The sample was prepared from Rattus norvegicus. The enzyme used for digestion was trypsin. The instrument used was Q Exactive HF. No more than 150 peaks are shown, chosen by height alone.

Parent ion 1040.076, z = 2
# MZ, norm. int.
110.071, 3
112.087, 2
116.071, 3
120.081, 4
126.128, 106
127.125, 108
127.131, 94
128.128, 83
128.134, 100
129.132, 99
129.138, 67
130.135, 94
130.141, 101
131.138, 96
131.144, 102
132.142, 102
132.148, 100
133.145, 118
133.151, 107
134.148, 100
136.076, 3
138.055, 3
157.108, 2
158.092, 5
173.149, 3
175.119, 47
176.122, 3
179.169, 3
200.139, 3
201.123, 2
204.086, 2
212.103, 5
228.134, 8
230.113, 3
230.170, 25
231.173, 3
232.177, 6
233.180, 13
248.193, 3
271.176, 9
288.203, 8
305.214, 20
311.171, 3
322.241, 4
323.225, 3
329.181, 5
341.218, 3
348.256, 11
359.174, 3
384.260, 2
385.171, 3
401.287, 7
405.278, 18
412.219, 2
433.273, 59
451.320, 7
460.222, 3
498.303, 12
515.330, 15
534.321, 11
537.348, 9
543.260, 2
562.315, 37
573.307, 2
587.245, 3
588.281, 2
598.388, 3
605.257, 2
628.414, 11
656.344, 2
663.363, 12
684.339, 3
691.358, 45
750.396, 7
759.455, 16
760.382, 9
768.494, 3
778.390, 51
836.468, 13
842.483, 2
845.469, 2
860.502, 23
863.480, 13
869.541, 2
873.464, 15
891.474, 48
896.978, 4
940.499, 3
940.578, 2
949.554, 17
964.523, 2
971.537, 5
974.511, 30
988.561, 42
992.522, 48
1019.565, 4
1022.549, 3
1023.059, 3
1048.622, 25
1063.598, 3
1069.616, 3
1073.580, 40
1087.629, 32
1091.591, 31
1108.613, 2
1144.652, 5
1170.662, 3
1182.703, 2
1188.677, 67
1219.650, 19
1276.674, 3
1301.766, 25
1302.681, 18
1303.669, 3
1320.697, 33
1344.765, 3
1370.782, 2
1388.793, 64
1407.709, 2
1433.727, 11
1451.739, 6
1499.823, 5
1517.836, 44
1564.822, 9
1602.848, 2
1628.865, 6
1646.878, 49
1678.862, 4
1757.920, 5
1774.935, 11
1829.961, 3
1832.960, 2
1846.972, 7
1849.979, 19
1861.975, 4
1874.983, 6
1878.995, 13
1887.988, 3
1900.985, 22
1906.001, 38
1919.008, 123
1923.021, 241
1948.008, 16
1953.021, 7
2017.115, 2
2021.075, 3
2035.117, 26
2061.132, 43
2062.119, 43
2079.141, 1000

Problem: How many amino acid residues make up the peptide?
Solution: Residues: 15.

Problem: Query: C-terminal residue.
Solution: Arginine, written R.

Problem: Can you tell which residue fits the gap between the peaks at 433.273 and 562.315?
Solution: It works out to 129.042, which fits glutamate (E) (residue mass 129.043).

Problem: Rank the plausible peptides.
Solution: [TMTpro]-QEESITVQTMINILR
Confidence: high
Close rivals: none found

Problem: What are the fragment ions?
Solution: 175.119 = y1; 288.203 = y2; 401.287 = y3; 515.330 = y4; 628.414 = y5; 759.455 = y6; 860.502 = y7; 988.561 = y8; 1087.629 = y9; 1188.677 = y10; 1301.766 = y11; 1388.793 = y12; 1517.836 = y13; 1646.878 = y14; 433.273 = b1; 562.315 = b2; 691.358 = b3; 778.390 = b4; 891.474 = b5; 992.522 = b6; 1091.591 = b7; 1219.650 = b8; 1320.697 = b9; 1451.739 = b10; 1564.822 = b11; 1678.862 = b12; 157.108 = y1-H2O; 158.092 = y1-NH3; 271.176 = y2-NH3; 384.260 = y3-NH3; 498.303 = y4-NH3; 971.537 = y8-NH3; 1069.616 = y9-H2O; 1170.662 = y10-H2O; 1370.782 = y12-H2O; 1499.823 = y13-H2O; 1628.865 = y14-H2O; 760.382 = b4-H2O; 873.464 = b5-H2O; 974.511 = b6-H2O; 1073.580 = b7-H2O; 1302.681 = b9-H2O; 1433.727 = b10-H2O; 1774.935 = b13-NH3; 405.278 = a1; 534.321 = a2; 663.363 = a3; 750.396 = a4; 863.480 = a5; 964.523 = a6; 1063.598 = a7; 2079.141 = precursor; 311.171 = int. TVQ-H2O; 329.181 = int. TVQ; 341.218 = int. INI; 359.174 = int. MIN; 460.222 = int. VQTM; 112.087 = immonium R-NH3; 305.214 = cleaved tag; 126.128 = reporter; 127.125 = reporter; 127.131 = reporter; 128.128 = reporter; 128.134 = reporter; 129.132 = reporter; 129.138 = reporter; 130.135 = reporter; 130.141 = reporter; 131.138 = reporter; 131.144 = reporter; 132.142 = reporter; 132.148 = reporter; 133.145 = reporter; 133.151 = reporter; 134.148 = reporter; 176.122 = y1 isotope

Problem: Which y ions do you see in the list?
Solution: y1, y2, y3, y4, y5, y6, y7, y8, y9, y10, y11, y12, y13 and y14.

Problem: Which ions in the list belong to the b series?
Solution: b1, b2, b3, b4, b5, b6, b7, b8, b9, b10, b11 and b12.